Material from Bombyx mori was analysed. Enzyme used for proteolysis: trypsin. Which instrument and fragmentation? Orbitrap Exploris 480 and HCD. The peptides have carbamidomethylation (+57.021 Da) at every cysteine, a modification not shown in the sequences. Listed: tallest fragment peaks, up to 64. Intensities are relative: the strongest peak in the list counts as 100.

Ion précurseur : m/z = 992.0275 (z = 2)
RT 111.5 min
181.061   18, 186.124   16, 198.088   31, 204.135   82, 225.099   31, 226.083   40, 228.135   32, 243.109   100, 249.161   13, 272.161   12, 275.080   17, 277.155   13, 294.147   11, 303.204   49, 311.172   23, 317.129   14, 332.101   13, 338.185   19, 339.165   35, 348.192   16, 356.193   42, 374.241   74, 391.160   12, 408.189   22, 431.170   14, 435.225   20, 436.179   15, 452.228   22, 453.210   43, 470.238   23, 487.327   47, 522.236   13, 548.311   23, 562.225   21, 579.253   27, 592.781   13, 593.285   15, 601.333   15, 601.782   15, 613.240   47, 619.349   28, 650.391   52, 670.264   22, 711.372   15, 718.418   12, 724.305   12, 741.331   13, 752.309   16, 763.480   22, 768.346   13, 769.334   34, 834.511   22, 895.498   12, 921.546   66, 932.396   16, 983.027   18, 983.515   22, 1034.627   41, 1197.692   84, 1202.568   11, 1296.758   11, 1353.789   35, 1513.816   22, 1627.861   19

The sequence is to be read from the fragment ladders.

For the precursor at m/z 992.0275 in charge state 2+, the neutral mass is 1982.040 Da.

The y-ion series, read from the C-terminus, with a start of 19.018 (water plus a proton):
y2 204.135: +185.117 = perhaps G + K (order unknown)
y3 303.204: +99.069 = V
y4 374.241: +71.037 = A
y5 487.327: +113.086 = L/I
y6 650.391: +163.064 = Y
y7 763.480: +113.089 = L/I
y8 834.511: +71.031 = A
y9 921.546: +87.035 = S
y10 1034.627: +113.081 = L/I
y11 1197.692: +163.065 = Y
y12 1296.758: +99.066 = V
y13 1353.789: +57.031 = G
y14 1513.816: +160.027 = C(+57.02)
y15 1627.861: +114.045 = N
Final y -> MH+: 355.19 = unidentified residues

b ladder, starting at 1.007 for a proton, read from the N-terminus:
b2 243.109: +242.102 = perhaps N + Q (order unknown)
b3 356.193: +113.084 = L/I
b4 470.238: +114.045 = N

Together the steps give <242.102>LNCGVYLSALYLAV<185.117>, with each open stretch written as its mass. Mass does not tell L from I, so L stands for either.

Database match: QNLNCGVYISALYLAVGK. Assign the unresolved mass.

- QN: calculated 242.102, observed 242.102
- GK: calculated 185.116, observed 185.117
Peptide mass: 1982.030 Da (calculated).

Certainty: high, 99%
Annotated peaks: 204.135 is y2, 303.204 is y3, 374.241 is y4, 487.327 is y5, 650.391 is y6, 763.480 is y7, 834.511 is y8, 921.546 is y9, 1034.627 is y10, 1197.692 is y11, 1296.758 is y12, 1353.789 is y13, 1513.816 is y14, 1627.861 is y15, 243.109 is b2, 356.193 is b3, 470.238 is b4, 186.124 is y2-H2O, 225.099 is b2-H2O, 226.083 is b2-NH3, 338.185 is b3-H2O, 339.165 is b3-NH3, 452.228 is b4-H2O, 453.210 is b4-NH3, 613.240 is b5-NH3, 670.264 is b6-NH3, 768.346 is b7-H2O, 769.334 is b7-NH3, 932.396 is b8-NH3, 1202.568 is b11-H2O, 983.027 is precursor-H2O++, 983.515 is precursor-NH3++, 228.135 is int. NL, 249.161 is int. YI-CO, 272.161 is int. ISA, 275.080 is int. NC, 277.155 is int. YI, 317.129 is int. CGV, 332.101 is int. NCG, 348.192 is int. ALY, 431.170 is int. NCGV, 435.225 is int. YISA